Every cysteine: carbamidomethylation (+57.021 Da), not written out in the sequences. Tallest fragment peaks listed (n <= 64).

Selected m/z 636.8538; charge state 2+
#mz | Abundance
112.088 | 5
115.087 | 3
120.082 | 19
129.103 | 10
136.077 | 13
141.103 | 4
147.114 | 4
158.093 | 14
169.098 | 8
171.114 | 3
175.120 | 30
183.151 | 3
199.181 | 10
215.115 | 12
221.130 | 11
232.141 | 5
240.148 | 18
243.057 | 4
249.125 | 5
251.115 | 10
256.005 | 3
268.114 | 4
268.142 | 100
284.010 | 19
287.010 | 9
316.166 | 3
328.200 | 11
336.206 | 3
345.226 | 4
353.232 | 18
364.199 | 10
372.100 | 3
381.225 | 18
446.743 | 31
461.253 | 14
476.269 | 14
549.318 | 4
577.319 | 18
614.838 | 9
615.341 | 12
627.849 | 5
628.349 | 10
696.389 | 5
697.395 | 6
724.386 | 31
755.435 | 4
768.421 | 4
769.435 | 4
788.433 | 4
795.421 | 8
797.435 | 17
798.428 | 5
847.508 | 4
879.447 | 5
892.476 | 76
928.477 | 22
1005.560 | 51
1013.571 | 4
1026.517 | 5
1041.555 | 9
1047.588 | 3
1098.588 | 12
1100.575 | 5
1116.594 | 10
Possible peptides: {"(pyro)-QRLPAFTMLGR": "99%"}
Modified residues: cyclisation to pyroglutamate on the N-terminus
Chemical formula: C57H93N17O14S
Monoisotopic mass: 1271.6809 Da
Species: Homo sapiens
Measured neutral mass: 1271.693 Da
Fragment annotation:
y1	175.120
y2	232.141
y3	345.226
y4	476.269
y5	577.319
y6	724.386
y7	795.421
y8	892.476
y8^2+	446.743
y9	1005.560
b2	268.142
b3	381.225
b5	549.318
b6	696.389
b7	797.435
b8	928.477
b9	1041.555
b10	1098.588
y1-NH3	158.093
y2-NH3	215.115
y3-NH3	328.200
b2-NH3	251.115
b3-NH3	364.199
b4-NH3	461.253
a2	240.148
a3	353.232
a9	1013.571
precursor-H2O^2+	627.849
internal PA-CO	141.103
internal PA	169.098
internal LG	171.114
internal FT-CO	221.130
internal FT	249.125
internal PAF	316.166
imm(R-NH3)	112.088
imm(F)	120.082

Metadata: The material is from Homo sapiens. Digestion enzyme: trypsin. Fragment ions were generated by HCD.